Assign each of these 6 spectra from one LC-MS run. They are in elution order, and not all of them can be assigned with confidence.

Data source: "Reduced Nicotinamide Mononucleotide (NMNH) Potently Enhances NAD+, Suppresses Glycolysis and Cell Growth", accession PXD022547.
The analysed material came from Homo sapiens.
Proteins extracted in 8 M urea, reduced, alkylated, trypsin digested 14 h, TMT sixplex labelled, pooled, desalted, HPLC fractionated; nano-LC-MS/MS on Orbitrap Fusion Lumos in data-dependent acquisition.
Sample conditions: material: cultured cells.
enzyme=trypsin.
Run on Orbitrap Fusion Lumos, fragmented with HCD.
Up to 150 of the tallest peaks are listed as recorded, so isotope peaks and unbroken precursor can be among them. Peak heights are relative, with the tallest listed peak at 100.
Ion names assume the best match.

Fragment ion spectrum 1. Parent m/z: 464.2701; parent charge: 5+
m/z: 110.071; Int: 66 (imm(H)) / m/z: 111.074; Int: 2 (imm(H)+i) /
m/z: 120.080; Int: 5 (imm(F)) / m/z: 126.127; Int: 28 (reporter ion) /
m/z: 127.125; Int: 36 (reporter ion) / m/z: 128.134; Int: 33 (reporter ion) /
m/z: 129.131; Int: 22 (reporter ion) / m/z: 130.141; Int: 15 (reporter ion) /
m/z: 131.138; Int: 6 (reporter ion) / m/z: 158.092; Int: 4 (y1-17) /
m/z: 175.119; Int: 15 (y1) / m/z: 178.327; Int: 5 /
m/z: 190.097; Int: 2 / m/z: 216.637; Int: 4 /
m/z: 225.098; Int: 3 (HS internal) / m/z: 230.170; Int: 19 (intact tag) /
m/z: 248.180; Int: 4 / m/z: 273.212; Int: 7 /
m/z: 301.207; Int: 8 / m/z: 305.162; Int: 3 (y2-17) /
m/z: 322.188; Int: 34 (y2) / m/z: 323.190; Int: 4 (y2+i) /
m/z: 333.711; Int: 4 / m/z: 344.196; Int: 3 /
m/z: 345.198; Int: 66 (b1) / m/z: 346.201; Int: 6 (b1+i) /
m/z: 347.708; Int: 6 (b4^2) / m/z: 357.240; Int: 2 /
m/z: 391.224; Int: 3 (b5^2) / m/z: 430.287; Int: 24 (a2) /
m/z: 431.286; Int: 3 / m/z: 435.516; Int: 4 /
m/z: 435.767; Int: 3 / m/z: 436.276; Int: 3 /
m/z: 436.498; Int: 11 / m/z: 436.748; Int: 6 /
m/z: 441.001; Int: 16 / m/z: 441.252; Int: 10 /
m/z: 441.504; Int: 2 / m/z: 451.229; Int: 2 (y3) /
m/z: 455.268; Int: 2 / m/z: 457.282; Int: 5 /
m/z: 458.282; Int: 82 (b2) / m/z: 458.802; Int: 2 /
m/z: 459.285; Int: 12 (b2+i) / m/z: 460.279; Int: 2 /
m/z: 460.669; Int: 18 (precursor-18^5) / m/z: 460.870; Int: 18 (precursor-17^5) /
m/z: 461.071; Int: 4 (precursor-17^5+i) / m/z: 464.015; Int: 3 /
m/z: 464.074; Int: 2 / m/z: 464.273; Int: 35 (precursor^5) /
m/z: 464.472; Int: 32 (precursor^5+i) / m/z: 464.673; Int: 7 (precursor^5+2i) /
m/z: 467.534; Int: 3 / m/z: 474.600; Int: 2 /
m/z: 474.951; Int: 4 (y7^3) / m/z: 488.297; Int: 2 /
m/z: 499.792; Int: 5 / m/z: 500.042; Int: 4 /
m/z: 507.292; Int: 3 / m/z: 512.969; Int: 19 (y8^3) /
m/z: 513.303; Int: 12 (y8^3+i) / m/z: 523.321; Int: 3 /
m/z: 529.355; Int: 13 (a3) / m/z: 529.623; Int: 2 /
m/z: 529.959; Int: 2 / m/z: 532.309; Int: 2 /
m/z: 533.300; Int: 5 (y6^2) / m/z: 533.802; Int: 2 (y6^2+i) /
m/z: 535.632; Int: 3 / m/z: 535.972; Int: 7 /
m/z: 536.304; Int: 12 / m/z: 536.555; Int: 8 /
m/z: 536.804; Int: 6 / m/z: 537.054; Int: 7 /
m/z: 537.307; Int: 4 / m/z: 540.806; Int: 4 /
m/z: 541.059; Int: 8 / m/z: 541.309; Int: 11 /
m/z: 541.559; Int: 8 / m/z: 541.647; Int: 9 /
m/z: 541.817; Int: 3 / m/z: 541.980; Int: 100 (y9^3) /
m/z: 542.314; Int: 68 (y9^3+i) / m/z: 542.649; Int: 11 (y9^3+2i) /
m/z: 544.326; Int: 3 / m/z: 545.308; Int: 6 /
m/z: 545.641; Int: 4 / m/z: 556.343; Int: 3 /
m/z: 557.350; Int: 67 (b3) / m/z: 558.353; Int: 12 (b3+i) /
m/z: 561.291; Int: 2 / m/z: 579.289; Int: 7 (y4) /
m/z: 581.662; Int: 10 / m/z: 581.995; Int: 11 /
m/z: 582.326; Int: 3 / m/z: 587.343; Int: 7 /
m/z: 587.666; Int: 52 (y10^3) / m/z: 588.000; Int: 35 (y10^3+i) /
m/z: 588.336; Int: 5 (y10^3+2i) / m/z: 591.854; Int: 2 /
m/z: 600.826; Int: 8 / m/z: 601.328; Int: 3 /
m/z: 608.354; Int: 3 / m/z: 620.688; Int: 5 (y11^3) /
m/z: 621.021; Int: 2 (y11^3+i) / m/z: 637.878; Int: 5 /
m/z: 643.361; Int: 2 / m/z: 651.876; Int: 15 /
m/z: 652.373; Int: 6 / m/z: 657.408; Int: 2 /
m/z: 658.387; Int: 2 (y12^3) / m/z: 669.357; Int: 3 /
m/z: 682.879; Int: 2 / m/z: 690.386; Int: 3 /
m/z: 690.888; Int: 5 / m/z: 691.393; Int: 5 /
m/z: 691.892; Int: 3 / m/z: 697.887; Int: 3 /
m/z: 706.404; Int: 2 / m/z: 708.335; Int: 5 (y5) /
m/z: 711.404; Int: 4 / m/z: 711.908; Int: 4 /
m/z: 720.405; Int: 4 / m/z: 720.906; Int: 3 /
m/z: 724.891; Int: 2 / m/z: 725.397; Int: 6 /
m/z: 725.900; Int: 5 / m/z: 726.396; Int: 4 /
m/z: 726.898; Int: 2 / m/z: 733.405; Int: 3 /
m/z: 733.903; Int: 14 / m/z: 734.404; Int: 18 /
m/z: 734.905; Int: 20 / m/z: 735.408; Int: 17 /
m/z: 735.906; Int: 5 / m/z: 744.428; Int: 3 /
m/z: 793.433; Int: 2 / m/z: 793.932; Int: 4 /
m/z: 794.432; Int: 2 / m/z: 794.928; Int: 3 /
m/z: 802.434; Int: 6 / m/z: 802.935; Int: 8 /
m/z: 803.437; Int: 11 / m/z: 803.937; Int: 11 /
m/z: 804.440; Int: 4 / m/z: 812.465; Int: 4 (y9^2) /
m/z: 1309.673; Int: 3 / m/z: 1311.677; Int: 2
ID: [TMT6plex]-DLVHSNK[TMT6plex]K[TMT6plex]EQEFR
Match confidence: 0.99
Could also be: -
Mass error: -0.8 ppm

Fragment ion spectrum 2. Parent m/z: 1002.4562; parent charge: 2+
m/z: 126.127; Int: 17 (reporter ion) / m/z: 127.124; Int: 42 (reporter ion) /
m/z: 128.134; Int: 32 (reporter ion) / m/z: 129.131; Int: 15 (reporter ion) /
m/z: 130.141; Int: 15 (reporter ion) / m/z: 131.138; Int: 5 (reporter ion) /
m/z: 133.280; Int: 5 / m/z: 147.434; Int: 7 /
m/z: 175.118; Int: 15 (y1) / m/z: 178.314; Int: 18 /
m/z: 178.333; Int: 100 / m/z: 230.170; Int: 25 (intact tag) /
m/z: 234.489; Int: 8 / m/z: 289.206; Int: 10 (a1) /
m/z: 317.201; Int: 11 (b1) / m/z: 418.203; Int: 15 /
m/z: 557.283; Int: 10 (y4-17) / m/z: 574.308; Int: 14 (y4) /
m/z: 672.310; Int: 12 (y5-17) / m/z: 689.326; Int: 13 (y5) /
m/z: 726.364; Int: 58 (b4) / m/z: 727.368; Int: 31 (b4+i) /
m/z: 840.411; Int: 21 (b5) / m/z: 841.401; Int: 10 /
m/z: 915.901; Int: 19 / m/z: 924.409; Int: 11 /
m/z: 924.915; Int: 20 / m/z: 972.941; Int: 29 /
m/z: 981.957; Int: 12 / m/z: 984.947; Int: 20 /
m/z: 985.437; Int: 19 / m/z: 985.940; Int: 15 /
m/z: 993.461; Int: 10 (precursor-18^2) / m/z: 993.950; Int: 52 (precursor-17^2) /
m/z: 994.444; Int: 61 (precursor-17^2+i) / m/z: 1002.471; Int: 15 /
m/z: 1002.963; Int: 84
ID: [TMT6plex]-SFFDNISC[Carbamidomethyl]DDNRER
Match confidence: 0.90
Could also be: -
Mass error: -1.4 ppm

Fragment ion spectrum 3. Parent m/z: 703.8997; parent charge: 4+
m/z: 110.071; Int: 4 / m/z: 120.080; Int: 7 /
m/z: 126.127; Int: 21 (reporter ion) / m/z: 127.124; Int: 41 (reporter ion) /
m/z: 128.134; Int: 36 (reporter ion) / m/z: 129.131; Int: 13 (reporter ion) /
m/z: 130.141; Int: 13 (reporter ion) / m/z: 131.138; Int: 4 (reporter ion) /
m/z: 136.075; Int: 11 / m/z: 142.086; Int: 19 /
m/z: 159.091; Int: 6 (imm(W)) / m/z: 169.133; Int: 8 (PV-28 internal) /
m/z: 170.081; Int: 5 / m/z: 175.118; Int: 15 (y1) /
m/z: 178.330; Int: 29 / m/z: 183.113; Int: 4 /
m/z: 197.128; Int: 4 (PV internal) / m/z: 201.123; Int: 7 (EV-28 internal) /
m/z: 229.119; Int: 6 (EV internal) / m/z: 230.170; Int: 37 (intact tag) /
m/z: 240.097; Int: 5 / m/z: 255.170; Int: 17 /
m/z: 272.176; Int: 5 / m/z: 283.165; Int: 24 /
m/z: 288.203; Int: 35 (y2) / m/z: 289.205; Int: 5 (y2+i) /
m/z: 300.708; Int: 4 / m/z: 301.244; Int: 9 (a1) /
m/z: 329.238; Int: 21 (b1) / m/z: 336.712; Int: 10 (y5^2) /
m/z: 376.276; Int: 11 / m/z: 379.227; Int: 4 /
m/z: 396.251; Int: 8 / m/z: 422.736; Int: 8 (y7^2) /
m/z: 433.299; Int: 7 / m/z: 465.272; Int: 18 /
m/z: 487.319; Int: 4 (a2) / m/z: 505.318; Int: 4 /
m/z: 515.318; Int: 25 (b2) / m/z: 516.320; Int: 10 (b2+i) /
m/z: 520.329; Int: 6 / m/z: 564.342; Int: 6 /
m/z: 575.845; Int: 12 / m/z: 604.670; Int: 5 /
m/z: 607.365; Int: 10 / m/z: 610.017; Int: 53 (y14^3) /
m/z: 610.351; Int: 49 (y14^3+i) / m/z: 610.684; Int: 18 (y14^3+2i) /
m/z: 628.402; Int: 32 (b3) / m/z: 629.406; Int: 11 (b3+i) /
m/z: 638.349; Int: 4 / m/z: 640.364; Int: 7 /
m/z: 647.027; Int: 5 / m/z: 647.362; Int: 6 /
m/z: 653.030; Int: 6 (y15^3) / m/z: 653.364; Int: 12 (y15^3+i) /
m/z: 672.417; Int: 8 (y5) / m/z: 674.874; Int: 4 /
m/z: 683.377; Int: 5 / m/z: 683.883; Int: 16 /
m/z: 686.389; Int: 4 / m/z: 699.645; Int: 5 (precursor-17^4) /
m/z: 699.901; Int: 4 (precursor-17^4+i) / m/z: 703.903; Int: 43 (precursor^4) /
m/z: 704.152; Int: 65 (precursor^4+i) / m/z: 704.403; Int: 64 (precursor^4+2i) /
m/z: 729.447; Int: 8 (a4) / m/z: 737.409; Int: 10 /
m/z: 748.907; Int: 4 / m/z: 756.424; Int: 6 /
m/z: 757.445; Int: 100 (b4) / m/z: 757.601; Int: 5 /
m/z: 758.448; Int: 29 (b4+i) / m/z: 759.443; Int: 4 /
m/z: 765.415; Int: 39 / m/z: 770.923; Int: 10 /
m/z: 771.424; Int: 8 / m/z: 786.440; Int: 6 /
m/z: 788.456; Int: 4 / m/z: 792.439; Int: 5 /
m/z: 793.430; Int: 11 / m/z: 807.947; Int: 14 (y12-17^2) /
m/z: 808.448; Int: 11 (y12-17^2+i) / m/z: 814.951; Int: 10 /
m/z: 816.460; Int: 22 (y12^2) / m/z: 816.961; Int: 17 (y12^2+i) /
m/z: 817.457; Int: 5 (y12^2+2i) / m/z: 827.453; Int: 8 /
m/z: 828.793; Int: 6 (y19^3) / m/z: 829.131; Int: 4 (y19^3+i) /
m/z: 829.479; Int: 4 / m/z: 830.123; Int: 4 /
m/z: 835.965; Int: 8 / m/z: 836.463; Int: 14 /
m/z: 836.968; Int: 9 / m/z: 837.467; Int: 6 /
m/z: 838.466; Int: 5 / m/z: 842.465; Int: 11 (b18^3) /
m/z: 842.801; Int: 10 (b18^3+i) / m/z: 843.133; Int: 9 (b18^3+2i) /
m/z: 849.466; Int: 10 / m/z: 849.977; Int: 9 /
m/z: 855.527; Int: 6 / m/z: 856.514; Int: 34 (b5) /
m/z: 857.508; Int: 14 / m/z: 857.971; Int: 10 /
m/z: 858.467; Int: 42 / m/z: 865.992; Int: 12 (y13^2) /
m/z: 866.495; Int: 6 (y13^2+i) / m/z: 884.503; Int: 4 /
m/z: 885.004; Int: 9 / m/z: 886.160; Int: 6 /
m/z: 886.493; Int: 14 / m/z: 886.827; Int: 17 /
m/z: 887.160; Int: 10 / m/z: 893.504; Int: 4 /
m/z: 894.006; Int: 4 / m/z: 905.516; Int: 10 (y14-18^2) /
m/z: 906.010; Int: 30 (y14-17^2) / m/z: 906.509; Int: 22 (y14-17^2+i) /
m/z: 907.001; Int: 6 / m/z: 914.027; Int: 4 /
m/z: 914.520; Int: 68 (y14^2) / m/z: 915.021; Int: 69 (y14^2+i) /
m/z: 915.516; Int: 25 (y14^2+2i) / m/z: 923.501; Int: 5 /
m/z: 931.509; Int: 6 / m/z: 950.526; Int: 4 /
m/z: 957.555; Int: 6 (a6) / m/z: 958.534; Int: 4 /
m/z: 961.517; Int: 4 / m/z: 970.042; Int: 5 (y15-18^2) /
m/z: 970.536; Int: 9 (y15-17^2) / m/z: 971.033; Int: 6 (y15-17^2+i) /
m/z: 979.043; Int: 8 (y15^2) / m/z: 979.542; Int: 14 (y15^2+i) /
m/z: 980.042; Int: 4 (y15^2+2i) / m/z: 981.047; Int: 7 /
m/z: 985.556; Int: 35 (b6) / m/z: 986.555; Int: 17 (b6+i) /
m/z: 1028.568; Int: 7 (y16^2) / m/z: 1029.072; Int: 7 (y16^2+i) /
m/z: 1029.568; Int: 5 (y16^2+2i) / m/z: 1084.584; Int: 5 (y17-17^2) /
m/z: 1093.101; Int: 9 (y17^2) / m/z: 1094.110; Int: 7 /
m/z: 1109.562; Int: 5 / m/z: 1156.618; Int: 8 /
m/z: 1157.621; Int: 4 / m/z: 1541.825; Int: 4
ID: [TMT6plex]-VWLEVEPVGMLK[TMT6plex]EGDRVEIR
Match confidence: 0.99
Could also be: -
Mass error: -0.9 ppm

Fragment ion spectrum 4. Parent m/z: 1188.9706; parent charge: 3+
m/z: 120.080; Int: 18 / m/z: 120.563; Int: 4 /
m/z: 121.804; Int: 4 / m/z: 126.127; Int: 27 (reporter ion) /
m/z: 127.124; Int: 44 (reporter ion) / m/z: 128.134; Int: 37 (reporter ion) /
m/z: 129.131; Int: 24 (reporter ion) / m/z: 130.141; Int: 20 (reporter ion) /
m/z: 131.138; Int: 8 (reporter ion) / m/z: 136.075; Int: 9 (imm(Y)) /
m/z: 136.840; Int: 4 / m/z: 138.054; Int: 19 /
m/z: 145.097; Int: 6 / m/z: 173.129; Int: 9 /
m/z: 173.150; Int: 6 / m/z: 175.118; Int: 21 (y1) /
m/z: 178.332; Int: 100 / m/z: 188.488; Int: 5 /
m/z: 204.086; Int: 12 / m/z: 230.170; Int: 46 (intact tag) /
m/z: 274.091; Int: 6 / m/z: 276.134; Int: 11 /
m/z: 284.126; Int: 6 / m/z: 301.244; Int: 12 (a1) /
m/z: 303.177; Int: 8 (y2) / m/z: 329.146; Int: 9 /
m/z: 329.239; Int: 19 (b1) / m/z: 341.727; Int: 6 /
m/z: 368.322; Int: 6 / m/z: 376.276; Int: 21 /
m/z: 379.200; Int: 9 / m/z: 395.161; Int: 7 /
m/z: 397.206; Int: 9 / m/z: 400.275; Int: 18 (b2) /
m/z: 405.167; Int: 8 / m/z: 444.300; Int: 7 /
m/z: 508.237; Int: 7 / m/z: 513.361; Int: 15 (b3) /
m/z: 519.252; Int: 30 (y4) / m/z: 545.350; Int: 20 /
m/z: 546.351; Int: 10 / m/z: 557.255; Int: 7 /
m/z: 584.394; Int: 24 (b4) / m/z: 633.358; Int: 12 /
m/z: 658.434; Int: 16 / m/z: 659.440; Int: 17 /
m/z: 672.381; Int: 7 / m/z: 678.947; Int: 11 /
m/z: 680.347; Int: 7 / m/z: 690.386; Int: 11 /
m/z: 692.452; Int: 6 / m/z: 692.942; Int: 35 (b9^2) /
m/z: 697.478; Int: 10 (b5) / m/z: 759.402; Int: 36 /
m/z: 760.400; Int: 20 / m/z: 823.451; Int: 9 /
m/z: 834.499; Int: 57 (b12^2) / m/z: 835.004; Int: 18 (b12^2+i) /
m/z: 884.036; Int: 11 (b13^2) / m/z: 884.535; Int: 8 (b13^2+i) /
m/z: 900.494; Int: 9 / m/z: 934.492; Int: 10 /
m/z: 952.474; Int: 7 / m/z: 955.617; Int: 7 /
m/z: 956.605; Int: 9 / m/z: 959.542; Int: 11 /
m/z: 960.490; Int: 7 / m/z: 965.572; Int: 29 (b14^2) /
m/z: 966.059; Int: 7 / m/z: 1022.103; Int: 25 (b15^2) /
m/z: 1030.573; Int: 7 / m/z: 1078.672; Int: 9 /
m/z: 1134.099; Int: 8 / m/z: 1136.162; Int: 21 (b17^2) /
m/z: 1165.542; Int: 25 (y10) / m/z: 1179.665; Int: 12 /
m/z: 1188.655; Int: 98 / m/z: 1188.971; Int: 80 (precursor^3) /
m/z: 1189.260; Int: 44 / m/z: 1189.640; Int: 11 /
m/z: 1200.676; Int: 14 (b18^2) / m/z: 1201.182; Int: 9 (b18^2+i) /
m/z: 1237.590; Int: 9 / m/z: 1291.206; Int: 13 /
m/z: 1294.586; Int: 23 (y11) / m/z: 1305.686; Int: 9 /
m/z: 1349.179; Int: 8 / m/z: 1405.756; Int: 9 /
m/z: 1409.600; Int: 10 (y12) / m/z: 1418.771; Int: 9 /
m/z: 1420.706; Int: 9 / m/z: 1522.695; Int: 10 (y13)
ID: [TMT6plex]-VALALC[Carbamidomethyl]LGK[TMT6plex]PADVYLIDEPSAYLDSEQR
Match confidence: 0.99
Could also be: -
Mass error: -1.4 ppm

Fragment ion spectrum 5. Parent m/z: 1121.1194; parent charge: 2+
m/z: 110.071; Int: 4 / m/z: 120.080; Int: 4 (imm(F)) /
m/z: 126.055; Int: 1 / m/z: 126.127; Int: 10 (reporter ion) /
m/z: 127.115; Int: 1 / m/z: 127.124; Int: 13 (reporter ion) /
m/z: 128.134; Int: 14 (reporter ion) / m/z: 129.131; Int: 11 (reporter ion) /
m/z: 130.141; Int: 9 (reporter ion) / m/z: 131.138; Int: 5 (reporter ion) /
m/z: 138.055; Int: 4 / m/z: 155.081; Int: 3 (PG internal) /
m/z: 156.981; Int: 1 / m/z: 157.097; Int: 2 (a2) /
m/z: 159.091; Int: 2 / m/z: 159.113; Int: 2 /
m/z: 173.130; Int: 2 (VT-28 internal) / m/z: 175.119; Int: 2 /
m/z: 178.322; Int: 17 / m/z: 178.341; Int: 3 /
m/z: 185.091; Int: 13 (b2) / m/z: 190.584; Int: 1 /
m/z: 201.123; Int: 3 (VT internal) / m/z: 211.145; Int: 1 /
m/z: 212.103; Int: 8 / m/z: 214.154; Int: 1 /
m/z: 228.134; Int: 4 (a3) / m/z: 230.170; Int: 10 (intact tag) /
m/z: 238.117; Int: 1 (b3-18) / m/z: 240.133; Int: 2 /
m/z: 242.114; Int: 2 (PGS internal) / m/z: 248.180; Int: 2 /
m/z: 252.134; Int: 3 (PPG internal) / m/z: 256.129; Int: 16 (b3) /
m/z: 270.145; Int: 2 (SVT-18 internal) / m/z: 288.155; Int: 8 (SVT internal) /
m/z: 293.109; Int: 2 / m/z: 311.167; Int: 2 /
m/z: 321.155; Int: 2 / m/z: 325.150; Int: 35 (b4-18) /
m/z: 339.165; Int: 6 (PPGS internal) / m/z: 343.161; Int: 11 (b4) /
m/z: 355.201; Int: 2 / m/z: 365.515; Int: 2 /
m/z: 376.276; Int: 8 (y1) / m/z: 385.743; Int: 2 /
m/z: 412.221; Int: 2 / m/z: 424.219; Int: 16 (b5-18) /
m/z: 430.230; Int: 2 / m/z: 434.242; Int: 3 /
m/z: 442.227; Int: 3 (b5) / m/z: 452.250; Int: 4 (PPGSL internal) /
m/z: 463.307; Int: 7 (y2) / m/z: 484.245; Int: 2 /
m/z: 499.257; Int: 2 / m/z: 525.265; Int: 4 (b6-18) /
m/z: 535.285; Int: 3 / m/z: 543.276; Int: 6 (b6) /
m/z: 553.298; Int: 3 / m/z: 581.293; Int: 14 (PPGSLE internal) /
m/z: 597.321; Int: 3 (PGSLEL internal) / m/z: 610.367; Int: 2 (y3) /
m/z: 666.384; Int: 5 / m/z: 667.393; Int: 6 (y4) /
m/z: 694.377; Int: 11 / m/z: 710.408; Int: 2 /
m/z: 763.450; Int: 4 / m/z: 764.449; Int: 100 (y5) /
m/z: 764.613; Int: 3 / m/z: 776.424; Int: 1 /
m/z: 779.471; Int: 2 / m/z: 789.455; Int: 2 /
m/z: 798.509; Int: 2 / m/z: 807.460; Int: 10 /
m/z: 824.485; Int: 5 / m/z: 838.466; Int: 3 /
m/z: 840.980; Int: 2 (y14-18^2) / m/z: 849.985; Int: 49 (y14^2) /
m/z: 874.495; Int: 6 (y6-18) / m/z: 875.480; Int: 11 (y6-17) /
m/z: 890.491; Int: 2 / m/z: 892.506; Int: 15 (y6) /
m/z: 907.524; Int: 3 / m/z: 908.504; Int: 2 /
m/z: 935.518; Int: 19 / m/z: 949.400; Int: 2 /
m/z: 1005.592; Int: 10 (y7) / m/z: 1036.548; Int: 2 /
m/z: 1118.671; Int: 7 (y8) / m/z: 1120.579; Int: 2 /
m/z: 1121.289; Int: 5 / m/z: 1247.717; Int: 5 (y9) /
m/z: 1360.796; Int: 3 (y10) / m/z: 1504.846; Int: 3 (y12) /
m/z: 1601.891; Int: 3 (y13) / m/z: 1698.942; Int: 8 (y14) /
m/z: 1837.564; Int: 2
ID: [Acetyl]-AAASVTPPGSLELLQPGFSK[TMT6plex]
Match confidence: 0.99
Could also be: -
Mass error: -0.6 ppm

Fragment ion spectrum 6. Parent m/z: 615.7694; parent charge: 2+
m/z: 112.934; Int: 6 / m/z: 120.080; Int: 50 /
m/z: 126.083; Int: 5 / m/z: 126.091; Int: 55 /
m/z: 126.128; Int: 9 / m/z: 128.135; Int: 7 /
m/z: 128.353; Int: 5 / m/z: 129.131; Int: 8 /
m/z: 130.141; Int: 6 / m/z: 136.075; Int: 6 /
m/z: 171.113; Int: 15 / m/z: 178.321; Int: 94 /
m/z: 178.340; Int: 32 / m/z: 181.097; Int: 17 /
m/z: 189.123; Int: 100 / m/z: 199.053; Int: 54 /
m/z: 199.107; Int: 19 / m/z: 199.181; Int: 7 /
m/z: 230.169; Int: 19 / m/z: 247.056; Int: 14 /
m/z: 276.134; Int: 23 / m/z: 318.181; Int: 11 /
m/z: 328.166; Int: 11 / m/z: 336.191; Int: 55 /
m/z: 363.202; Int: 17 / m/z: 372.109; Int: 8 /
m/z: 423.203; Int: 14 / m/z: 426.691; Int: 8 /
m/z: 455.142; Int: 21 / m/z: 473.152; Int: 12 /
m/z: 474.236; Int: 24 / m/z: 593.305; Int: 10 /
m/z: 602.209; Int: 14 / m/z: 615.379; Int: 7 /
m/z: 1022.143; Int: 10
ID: unidentified